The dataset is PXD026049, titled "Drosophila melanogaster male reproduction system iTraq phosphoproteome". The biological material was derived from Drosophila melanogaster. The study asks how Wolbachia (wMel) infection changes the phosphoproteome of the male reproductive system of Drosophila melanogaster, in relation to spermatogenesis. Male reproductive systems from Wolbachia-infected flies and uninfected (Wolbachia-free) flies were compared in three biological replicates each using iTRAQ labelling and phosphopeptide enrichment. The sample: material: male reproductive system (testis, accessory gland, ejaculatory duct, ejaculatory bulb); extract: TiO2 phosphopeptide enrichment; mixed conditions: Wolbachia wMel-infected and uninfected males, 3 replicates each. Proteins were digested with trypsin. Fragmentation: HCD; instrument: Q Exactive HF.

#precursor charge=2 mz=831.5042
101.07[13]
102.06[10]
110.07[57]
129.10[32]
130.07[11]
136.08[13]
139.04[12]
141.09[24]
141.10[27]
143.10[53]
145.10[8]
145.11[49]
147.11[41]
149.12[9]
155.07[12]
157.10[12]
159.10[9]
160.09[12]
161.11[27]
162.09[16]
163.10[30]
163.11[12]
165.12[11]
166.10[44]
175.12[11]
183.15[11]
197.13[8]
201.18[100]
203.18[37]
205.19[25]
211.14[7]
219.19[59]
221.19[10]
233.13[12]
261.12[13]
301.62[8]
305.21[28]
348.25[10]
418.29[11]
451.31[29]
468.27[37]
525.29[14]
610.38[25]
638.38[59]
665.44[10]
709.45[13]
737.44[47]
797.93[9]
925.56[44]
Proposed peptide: [+304.2054]-YGLVPYLTK[+304.2054]
Conf.: very high
Molecular formula: C66[13C]14H128N16[15N]2O19 | Backbone bonds with an ion: 6 of 8 | Species: Drosophila melanogaster | Residues the ladder does not order: P5-Y6, L7-T8
Identified fragments:
451.31 y(1)
665.44 y(3)
925.56 y(5)
468.27 b(1)
525.29 b(2)
638.38 b(3)
737.44 b(4)
610.38 a(3)
136.08 immonium Y
305.21 cleaved tag